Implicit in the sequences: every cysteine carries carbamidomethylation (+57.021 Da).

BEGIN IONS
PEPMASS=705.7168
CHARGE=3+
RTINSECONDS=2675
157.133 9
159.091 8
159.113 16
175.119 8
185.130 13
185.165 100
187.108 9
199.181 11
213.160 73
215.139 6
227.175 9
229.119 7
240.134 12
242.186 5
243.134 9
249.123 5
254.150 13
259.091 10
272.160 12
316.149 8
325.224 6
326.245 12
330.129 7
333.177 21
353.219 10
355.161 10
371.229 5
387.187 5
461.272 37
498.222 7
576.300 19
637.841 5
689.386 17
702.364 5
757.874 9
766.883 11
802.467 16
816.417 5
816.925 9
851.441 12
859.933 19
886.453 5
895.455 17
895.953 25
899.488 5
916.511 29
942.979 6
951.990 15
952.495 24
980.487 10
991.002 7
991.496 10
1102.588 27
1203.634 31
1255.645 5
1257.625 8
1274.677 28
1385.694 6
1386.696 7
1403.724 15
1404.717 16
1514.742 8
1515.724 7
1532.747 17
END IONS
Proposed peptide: VLLASVEEATWNLLDKGEK [confident, 99%]
Formula: C95H155N23O31
Calculated mass: 2114.1259 Da
Precursor error: +1.2 ppm
Measured neutral mass: 2114.129 Da
Order not shown by the fragments: V1-L2, G17-K19
Peaks accounted for: 185.165 -> a2, 213.160 -> b2, 461.272 -> y4, 1203.634 -> y10, 916.511 -> y8, 1274.677 -> y11, 1102.588 -> y9, 895.953 -> y16^2 M+1, 952.495 -> y17^2 M+1, 333.177 -> y3, 576.300 -> y5, 859.933 -> y15^2, 689.386 -> y6, 1532.747 -> y13, 895.455 -> y16^2, 802.467 -> y7, 159.113 -> SV-CO internal, 1404.717 -> y12 M+1, 1403.724 -> y12, 951.990 -> y17^2, 185.130 -> LA internal, 254.150 -> LAS-H2O internal, 326.245 -> b3, 272.160 -> LAS internal, 766.883 -> y13^2, 199.181 -> LL-CO internal, 259.091 -> EE internal, 157.133 -> LA-CO internal, 816.925 -> y14^2 M+1, 757.874 -> y13-H2O^2, 187.108 -> SV internal, 227.175 -> LL internal, 159.091 -> immonium W, 316.149 -> y3-NH3, 1514.742 -> y13-H2O, 229.119 -> VE internal, 330.129 -> EEA internal, 1386.696 -> y12-NH3, 1515.724 -> y13-NH3, 1385.694 -> y12-H2O, 899.488 -> y8-NH3, 387.187 -> ASVE internal, 702.364 -> y12^2, 816.417 -> y14^2, 371.229 -> LASV internal, 637.841 -> y11^2, 886.453 -> y16-H2O^2

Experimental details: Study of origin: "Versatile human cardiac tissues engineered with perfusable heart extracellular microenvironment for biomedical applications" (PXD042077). The sample analysed here came from Sus scrofa domesticus. Recorded for this sample: material: decellularized heart extracellular matrix hydrogel. Cleavage enzyme: trypsin. Precursors were fragmented using HCD; instrument: Q Exactive HF.